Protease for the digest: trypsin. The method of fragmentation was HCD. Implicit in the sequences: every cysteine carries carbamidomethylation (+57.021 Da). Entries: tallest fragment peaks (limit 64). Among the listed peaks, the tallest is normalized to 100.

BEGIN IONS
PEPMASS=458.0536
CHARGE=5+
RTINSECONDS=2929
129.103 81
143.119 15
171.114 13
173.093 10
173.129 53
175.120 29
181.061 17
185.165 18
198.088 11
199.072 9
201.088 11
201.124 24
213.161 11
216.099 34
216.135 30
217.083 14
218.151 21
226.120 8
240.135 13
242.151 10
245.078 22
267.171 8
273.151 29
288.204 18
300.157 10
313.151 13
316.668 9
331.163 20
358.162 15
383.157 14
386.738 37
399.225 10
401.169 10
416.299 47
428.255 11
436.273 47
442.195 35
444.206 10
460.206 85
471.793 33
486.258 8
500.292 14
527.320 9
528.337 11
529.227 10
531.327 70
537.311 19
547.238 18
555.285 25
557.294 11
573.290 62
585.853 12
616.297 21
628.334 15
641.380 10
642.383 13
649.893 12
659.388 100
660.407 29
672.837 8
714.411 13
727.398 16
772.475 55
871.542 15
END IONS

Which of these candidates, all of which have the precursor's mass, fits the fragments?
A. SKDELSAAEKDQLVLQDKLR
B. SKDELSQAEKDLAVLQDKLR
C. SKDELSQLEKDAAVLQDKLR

Selected: B, SKDELSQAEKDLAVLQDKLR. Matching the b and y ions to the spectrum gives 13 for A, 21 for B and 16 for C.

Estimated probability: 99%
Interpreted peaks: 659.388 -> y5 | 460.206 -> b4 | 531.327 -> y4 | 573.290 -> b5 | 772.475 -> y6 | 173.129 -> int. LS-28 | 416.299 -> y3 | 436.273 -> y7^2 | 386.738 -> y6^2 | 442.195 -> b4-18 | 216.099 -> int. SQ | 471.793 -> y8^2 | 216.135 -> b2 | 175.120 -> y1 | 555.285 -> b5-18 | 201.124 -> int. LS | 245.078 -> int. DE | 616.297 -> b11^2 | 331.163 -> b3 | 288.204 -> y2 | 185.165 -> int. VL-28 | 358.162 -> int. DEL | 871.542 -> y7 | 143.119 -> int. AV-28 | 500.292 -> y13^3 | 217.083 -> int. DE-28 | 714.411 -> y12^2 | 171.114 -> int. AV | 313.151 -> b3-18 | 649.893 -> y11^2 | 585.853 -> y10^2 | 528.337 -> y9^2 | 213.161 -> int. VL | 198.088 -> int. SQ-18 | 428.255 -> int. KDLA | 201.088 -> int. AE | 399.225 -> int. DLAV | 173.093 -> int. AE-28 | 242.151 -> int. LQ | 641.380 -> y5-18 | 300.157 -> int. DLA | 486.258 -> int. KDEL | 672.837 -> b12^2